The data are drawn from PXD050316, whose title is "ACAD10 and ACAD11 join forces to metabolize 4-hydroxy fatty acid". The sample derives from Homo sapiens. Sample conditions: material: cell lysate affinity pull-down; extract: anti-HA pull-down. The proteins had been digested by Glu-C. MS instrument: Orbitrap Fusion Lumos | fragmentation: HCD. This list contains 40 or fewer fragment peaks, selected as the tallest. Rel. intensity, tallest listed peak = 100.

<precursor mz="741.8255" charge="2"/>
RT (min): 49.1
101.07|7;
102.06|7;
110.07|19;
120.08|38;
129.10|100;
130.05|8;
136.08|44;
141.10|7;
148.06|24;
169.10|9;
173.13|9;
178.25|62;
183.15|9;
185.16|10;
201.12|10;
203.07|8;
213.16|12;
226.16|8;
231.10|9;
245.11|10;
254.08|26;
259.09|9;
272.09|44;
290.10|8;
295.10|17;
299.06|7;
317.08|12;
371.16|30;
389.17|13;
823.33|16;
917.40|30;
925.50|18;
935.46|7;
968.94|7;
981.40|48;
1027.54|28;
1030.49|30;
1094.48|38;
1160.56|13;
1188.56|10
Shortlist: unassigned